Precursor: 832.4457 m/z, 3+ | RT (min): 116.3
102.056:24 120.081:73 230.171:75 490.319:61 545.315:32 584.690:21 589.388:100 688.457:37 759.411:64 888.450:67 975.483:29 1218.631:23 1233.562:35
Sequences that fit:
  [TMT6plex]-DLSVDESEEFLSNLVVNK[TMT6plex], 90%
Mods: a TMT 6/10/11-plex tag on the N-terminus and a TMT 6/10/11-plex tag on K18; Formula: C104[13C]8H181N23[15N]2O38; Precursor error: -2.2 ppm; Matched intensity: 93%; Cleavages seen: 8 of 17; Protein: 26S proteasome non-ATPase regulatory subunit 12 (psmd12, Q8AW07); Location: 383-400; Species: Danio rerio; Specificity: one end was not made by the enzyme; Residues whose order the peaks leave open: D1-S3, V4-D5, F10-L14, N17-K18
Peak annotations: E immonium = 102.056 | F immonium = 120.081 | whole tag = 230.171 | y2 = 490.319 | b3 = 545.315 | y3 = 589.388 | y4 = 688.457 | b5 = 759.411 | b6 = 888.450 | b7 = 975.483 | b9 = 1233.562

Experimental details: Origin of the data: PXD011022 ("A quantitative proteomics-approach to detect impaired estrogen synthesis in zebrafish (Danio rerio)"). Source species: Danio rerio. Sample details: material: testis; time: 21 days exposure. Cleaved with trypsin. The mass spectrometer used for acquisition was Q Exactive.